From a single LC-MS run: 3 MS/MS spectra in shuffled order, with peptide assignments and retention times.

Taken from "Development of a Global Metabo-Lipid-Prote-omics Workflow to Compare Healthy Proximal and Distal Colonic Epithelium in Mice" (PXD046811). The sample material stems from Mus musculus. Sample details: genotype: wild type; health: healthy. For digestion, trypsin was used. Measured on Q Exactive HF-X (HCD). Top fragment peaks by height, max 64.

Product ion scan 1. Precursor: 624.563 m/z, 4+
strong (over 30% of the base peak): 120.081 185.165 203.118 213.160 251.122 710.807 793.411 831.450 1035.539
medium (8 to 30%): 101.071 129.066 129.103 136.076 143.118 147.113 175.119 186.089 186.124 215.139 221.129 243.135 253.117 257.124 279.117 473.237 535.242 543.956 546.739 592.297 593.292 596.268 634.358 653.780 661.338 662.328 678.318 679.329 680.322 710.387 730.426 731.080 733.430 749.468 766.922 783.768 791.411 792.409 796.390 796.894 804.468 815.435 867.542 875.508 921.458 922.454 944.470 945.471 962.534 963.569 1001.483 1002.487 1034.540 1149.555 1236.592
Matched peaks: 147.113 [y1 +K], 634.358 [y5], 733.430 [y6 +V], 804.468 [y7 +A], 875.508 [y8 +A], 962.534 [y9 +S], 129.066 [b2 +AG], 186.089 [b3 +G], 546.739 [b10^2+], 596.268 [b11^2+ +V], 653.780 [b12^2+ +D], 710.807 [b13^2+ +N], 129.103 [y1-H2O], 944.470 [y17-NH3^2+], 101.071 [a2]
Top hit: AGGMHHVC[Carbamidomethyl]IEVDNISAAVMDLKK (firm)
Eluted at 88.2 min

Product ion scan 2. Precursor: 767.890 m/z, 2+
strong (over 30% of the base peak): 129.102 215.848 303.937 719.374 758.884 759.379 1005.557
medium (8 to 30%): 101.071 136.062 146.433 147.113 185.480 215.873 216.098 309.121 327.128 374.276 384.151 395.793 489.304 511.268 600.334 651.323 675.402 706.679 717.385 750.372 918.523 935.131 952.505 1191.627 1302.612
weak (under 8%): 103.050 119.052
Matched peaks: 147.113 [y1 +K], 374.276 [y3 +VK], 489.304 [y4 +D], 675.402 [y6 +SV], 918.523 [y9 +GSV], 1005.557 [y10 +S], 1191.627 [y12 +GE], 216.098 [b2 +QS], 129.102 [y1-H2O], 327.128 [b3-NH3], 384.151 [b4-NH3], 101.071 [a1], 758.884 [prec-H2O^2+], 759.379 [prec-NH3^2+]
Top hit: QSQGESGSVSVDVKK (firm)
Eluted at 32.7 min

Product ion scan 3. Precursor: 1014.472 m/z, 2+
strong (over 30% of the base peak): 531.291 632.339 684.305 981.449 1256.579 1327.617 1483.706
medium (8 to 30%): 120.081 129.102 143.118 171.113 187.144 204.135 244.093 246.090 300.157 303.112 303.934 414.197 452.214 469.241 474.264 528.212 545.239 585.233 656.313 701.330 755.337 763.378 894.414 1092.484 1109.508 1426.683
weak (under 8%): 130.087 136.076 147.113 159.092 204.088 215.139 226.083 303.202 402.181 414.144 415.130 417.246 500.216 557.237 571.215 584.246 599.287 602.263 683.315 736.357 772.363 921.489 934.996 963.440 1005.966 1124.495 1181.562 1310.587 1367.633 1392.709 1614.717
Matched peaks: 147.113 [y1 +K], 204.135 [y2 +G], 303.202 [y3 +V], 417.246 [y4 +N], 474.264 [y5 +G], 531.291 [y6 +G], 632.339 [y7 +T], 763.378 [y8 +M], 894.414 [y9 +M], 981.449 [y10 +S], 1109.508 [y11 +Q], 1256.579 [y12 +F], 1327.617 [y13 +A], 1426.683 [y14 +V], 1483.706 [y15 +G], 171.113 [b2 +GL], 300.157 [b3 +E], 414.197 [b4 +N], 545.239 [b5 +M], 602.263 [b6 +G], 701.330 [b7 +V], 772.363 [b8 +A], 129.102 [y1-H2O], 130.087 [y1-NH3], 963.440 [y10-H2O], 1092.484 [y11-NH3], 1310.587 [y13-NH3], 528.212 [b5-NH3], 584.246 [b6-H2O], 585.233 [b6-NH3], 683.315 [b7-H2O], 684.305 [b7-NH3], 755.337 [b8-NH3], 143.118 [a2], 1005.966 [prec-NH3^2+], 226.083 [internal EN-H2O], 244.093 [internal EN], 246.090 [internal NM], 303.112 [internal NMG], 402.181 [internal NMGV], 120.081 [imm F]
Top hit: GLENMGVAFQSMMTGGNVGK (firm)
Eluted at 103.5 min